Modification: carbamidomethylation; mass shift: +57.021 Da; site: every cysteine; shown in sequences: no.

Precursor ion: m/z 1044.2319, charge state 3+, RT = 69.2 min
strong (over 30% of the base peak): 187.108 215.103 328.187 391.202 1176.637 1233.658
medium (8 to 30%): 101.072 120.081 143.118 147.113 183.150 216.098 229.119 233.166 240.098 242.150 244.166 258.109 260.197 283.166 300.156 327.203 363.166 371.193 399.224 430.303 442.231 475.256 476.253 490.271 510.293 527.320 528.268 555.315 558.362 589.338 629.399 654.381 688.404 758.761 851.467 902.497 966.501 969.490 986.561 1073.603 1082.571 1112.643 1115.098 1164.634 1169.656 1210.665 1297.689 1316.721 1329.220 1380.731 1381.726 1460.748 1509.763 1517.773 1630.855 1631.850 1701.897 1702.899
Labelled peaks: 147.11 y1 +K, 260.20 y2 +I, 430.30 y4 +GI, 558.36 y5 +Q, 629.40 y6 +A, 986.56 y10, 1073.60 y11 +S, 1210.67 y12 +H, 1297.69 y13 +S, 1460.75 y14 +Y, 1517.77 y15 +G, 1630.86 y16 +L, 1701.90 y17 +A, 1115.10 y22++, 1164.63 y23++ +V, 215.10 b2 +DV, 328.19 b3 +L, 475.26 b4 +F, 902.50 b8, 1316.72 b12, 187.11 a2, 216.10 internal SQ, 229.12 internal VE, 242.15 internal QL, 363.17 internal FSQ, 476.25 internal LFSQ, 101.07 immonium Q, 120.08 immonium F, 1631.85 y16 isotope, 1702.90 y17 isotope
Proposed peptide: DVLFSQLVETALLALGYSHSSAAQAQGIIK
How sure: 99%
Modifications: none; Elemental formula: C141H228N36O44; Monoisotopic mass: 3129.6710 Da; Precursor mass error: +0.9 ppm; Bond coverage: 19 of 29; Protein match: DNA-binding protein SATB2 (SATB2, Q9UPW6); Location: 90-119; Taxon: Homo sapiens; Precursor neutral mass: 3129.674 Da

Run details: Antibody cross-linked to CNBr-activated Sepharose 4B, pull-down from membrane or nuclear extracts; target band excised from Coomassie-stained SDS-PAGE, in-gel digested; LC-MS/MS on Q Exactive or LTQ Orbitrap Velos. Proteins were subjected to digestion with trypsin. The fragmentation method was HCD.